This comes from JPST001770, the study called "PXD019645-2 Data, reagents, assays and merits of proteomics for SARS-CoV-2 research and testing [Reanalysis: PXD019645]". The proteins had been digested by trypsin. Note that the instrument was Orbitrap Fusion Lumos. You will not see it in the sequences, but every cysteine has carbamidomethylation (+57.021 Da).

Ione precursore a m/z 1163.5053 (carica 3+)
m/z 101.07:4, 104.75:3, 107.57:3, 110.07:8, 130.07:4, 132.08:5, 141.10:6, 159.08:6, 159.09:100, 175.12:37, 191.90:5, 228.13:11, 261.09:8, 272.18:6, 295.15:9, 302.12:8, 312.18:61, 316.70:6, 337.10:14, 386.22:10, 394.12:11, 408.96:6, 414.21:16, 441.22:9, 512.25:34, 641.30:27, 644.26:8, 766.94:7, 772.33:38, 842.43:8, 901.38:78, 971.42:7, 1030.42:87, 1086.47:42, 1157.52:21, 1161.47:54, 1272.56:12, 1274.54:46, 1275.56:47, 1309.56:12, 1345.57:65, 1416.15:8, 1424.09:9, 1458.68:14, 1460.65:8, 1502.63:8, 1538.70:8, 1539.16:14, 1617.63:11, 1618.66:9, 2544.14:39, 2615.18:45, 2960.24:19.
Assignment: GGLWDDDDAPRPSQFEEDLALMEEMEAEHR
Match confidence: 99%
PTMs: none | Molecular formula: C147H218N40O55S2 | Mass error: +0.2 ppm | Explained intensity: 76% | Cleavages seen: 18 of 29 | Neutral mass: 3487.494 Da | Order not shown by the fragments: G1-L3, P10-D18
Peak identities: 101.07 immonium Q; 110.07 immonium H; 159.09 immonium W; 175.12 y1; 228.13 b3; 261.09 internal-ME; 295.15 y2-NH3; 312.18 y2; 386.22 a4; 414.21 b4; 441.22 y3; 512.25 y4; 641.30 y5; 644.26 b6; 772.33 y6; 901.38 y7; 1030.42 y8; 1157.52 precursor-H2O^3+; 1161.47 y9; 1272.56 y21^2+; 1274.54 y10; 1345.57 y11; 1458.68 y12; 2544.14 y21; 2615.18 y22; 2960.24 y25